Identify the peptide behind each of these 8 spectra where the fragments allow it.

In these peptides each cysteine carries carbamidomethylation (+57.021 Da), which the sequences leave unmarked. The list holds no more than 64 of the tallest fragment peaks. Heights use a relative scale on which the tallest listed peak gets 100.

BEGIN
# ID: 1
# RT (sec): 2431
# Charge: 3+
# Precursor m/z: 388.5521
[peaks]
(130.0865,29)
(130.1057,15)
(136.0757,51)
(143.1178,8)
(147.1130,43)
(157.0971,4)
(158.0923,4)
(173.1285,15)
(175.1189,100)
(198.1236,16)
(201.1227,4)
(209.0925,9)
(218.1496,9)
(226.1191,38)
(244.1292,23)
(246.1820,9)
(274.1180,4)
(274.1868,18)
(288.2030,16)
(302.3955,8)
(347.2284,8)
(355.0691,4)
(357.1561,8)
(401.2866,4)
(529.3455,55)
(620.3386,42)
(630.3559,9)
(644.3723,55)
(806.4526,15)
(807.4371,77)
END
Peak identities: 175.1189 y1, 288.2030 y2, 401.2866 y3, 529.3455 y4, 644.3723 y5, 807.4371 y6, 158.0923 y1-NH3, 201.1227 a2, 244.1292 N[Deamidated]K internal, 136.0757 Y immonium
Top candidate: IN[Deamidated]KYN[Deamidated]QLLR
Estimated probability: 0.95
Order taken from the database: I1-K3

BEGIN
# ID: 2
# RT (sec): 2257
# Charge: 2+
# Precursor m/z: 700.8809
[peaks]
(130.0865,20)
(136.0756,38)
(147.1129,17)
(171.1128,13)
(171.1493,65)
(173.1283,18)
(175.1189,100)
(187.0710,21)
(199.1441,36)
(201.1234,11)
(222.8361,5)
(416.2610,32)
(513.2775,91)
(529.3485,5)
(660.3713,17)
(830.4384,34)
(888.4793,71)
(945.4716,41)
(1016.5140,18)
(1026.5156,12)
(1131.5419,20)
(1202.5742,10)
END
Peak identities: 175.1189 y1, 660.3713 y6, 888.4793 y8, 1131.5419 y10, 513.2775 b4, 1026.5156 b9, 173.1283 VT-CO internal, 187.0710 EG internal, 201.1234 VT internal
Top candidate: RIQN[Deamidated]VEGVEVTR
Estimated probability: 0.65
Also possible: something unlisted - 0.35

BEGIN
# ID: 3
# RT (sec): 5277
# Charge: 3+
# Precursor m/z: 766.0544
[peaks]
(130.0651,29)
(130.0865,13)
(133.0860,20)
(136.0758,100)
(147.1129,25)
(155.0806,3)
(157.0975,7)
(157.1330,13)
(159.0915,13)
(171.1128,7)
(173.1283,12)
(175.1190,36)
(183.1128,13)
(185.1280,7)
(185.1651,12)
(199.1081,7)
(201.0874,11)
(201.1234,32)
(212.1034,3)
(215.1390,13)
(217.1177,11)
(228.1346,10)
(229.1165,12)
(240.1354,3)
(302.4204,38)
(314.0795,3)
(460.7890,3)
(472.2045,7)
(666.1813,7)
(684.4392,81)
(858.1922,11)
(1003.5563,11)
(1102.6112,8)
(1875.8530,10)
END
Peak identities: 175.1190 y1, 684.4392 y6, 1003.5563 y9, 1102.6112 y10, 159.0915 W immonium
Top candidate: DGEKM[Oxidation]LDTWTVFGDPSLLVR isolated at M+1
Estimated probability: 0.50
Also possible: something unlisted - 0.50

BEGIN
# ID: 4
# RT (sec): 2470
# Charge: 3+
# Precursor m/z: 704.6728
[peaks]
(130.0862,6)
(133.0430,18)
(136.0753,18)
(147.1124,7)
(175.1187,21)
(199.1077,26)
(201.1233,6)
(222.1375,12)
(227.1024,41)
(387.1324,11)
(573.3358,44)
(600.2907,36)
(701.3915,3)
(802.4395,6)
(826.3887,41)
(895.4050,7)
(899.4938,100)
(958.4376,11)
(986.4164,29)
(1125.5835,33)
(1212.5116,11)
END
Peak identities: 175.1187 y1, 573.3358 y5, 701.3915 y6, 802.4395 y7, 899.4938 y8, 1125.5835 y10, 600.2907 b5, 826.3887 b7, 986.4164 b8, 1212.5116 b10, 199.1077 PT internal, 201.1233 TV internal, 227.1024 PE internal, 387.1324 CPE internal, 133.0430 C(cam) immonium
Top candidate: RPVSCPECPEPTQPTVTR isolated at M+1
Estimated probability: 0.90
Order taken from the database: R1-C5, P6-E7, P9-E10, P14-T17

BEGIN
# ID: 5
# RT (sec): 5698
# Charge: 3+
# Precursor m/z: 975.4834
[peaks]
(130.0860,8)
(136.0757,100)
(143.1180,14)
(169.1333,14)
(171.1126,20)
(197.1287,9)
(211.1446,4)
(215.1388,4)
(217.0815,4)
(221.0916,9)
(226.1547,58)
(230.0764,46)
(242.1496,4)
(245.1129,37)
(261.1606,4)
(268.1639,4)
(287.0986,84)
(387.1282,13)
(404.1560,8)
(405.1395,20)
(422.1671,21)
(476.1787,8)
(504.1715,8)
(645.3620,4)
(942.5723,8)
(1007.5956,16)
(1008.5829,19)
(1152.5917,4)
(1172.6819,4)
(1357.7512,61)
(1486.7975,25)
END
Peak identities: 645.3620 y6, 942.5723 y9, 1357.7512 y12, 1486.7975 y13, 1152.5917 y21++, 230.0764 b2, 287.0986 b3, 130.0860 y1-NH3, 504.1715 b5-NH3, 143.1180 AV-CO internal, 171.1126 AV internal, 221.0916 GY internal, 136.0757 Y immonium
Top candidate: DNGYAVGGFNTNNLEWTQAILRAAEAK isolated at M+1
Estimated probability: 0.90
Order taken from the database: D1-N2, Y4-V6, G7-L14, W16-Q18, A19-L21, R22-K27

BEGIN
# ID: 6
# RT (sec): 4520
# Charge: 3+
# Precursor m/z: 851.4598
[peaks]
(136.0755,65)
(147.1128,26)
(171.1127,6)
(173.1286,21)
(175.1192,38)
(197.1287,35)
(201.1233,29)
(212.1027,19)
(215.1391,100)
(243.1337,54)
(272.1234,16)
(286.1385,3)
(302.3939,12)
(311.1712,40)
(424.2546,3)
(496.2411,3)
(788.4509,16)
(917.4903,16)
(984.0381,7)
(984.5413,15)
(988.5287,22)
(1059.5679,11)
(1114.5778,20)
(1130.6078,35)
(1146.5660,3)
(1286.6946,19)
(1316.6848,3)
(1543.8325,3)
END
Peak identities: 147.1128 y1, 788.4509 y7, 917.4903 y8, 988.5287 y9, 1059.5679 y10, 1130.6078 y11, 1286.6946 y13, 1543.8325 y15, 984.0381 y19++, 243.1337 b2, 201.1233 y2-NH3, 496.2411 b5-H2O, 215.1391 a2, 171.1127 VA internal, 212.1027 PN internal, 272.1234 VDG internal, 286.1385 EGV internal, 311.1712 PNV internal, 424.2546 PNVI internal, 984.5413 y19++ M+1
Top candidate: ELVDGAPNVIKEGVAAAEAEELKAK isolated at M+1
Estimated probability: 0.90
Order taken from the database: E1-L2, V3-A6, P7-I10, K11-E12, G13-V14, A19-A24

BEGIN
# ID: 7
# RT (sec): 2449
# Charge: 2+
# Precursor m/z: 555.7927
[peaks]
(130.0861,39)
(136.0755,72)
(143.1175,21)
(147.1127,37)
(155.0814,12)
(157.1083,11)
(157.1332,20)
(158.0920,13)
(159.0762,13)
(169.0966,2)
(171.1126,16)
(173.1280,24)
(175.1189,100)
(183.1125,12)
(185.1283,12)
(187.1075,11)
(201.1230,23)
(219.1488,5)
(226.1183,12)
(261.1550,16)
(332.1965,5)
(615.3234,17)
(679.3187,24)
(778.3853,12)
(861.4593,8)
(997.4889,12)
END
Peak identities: 175.1189 y1, 679.3187 y5, 778.3853 y6, 185.1283 b2, 332.1965 b3, 157.1083 y1-H2O, 158.0920 y1-NH3, 615.3234 y5-CH4SO, 861.4593 y7-CH4SO, 157.1332 a2
Top candidate: LAFVNKM[Oxidation]DR isolated at M+1
Estimated probability: 0.99
Order taken from the database: L1-A2, N5-D8

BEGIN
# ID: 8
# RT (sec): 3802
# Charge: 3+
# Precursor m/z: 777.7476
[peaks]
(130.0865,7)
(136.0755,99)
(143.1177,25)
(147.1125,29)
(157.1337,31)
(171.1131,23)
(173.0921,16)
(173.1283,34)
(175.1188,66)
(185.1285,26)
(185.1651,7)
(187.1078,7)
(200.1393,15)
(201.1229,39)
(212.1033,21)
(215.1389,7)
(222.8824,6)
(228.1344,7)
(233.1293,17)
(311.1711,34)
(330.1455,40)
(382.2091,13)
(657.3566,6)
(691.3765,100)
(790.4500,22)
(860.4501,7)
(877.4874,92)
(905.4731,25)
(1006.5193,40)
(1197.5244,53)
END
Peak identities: 147.1125 y1, 691.3765 y6, 790.4500 y7, 905.4731 y8, 1006.5193 y9, 215.1389 b2, 877.4874 b8, 130.0865 y1-NH3, 143.1177 VA-CO internal, 171.1131 VA internal, 173.1283 TV-CO internal, 187.1078 SV internal, 200.1393 LN-CO internal, 201.1229 TV internal, 212.1033 PN internal, 228.1344 LN internal, 311.1711 VPN internal, 382.2091 PNVA internal, 136.0755 Y immonium
Top candidate: ITVHQLNAPYSVTDVPNVAYK isolated at M+2
Estimated probability: 0.90
Order taken from the database: I1-T2, V3-A8, P9-V12, P16-Y20

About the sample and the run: Proteins were cut into peptides with trypsin. Recorded on Q Exactive.